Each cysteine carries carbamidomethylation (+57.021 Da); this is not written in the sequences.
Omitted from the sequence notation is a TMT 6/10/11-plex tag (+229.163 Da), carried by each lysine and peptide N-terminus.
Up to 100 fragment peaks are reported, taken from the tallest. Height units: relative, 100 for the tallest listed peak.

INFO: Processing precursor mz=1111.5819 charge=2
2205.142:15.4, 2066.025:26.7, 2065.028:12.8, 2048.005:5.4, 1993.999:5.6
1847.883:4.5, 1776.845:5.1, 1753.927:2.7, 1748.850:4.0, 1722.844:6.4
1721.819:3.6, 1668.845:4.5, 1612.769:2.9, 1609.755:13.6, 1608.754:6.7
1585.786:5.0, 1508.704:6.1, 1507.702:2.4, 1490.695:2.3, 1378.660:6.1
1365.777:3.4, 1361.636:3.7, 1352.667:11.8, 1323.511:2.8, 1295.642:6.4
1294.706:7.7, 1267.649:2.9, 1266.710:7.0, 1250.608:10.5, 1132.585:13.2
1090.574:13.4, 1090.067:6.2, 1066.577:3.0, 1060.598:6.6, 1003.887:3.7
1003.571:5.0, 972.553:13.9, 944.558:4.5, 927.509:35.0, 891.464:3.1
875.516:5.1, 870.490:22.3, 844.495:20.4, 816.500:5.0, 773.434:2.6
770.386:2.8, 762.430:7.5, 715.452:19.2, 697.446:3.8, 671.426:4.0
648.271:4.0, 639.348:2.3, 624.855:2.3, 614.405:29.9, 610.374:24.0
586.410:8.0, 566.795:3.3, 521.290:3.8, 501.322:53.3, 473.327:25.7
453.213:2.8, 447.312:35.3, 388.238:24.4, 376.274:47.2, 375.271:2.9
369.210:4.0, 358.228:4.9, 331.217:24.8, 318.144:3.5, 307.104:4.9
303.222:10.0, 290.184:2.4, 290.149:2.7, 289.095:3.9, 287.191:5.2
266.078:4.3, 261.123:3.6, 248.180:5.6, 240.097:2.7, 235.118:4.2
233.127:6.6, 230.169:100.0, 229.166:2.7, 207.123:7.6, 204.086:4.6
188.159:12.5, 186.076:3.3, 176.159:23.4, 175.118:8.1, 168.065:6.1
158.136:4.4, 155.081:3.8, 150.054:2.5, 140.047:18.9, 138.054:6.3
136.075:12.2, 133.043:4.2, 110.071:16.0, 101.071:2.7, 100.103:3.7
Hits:
1) TGLLTEQCYGPYYAK | 99%
PTMs: only the fixed ones | Formula: C96[13C]8H158N20[15N]2O29S | Theoretical neutral mass: 2221.1495 Da | Intensity explained: 63% | From protein: Peptidase C1A papain C-terminal domain-containing protein (NEMVEDRAFT_v1g233056, A7SDR5) | Protein's organism: Nematostella vectensis | Observed mass: 2221.149 Da | Order taken from the database: none
Fragment annotation: y1 (376.274), y2 (447.312), y3 (610.374), y4 (773.434), y5 (870.490), y6 (927.509), y7 (1090.574), y8 (1250.608), y9 (1378.660), y10 (1507.702), y11 (1608.754), y12 (1721.819), b1 (331.217), b2 (388.238), b3 (501.322), b4 (614.405), b5 (715.452), b6 (844.495), b7 (972.553), b8 (1132.585), b9 (1295.642), b10 (1352.667), b12 (1612.769), y9-NH3 (1361.636), b5-H2O (697.446), a1 (303.222), a3 (473.327), a4 (586.410), a6 (816.500), a7 (944.558), a9 (1267.649), GP internal (155.081), PY-CO internal (233.127), PY internal (261.123), QC internal (289.095), YGP internal (318.144), Imm-Q (101.071), Imm-C(cam) (133.043), Imm-Y (136.075), tag ion (230.169)

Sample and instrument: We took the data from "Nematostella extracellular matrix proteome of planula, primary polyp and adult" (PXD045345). The sample is from Nematostella vectensis. Sample details: material: decellularized mesoglea (extracellular matrix). Protease used: trypsin. The experiment used Q Exactive as its mass spectrometer.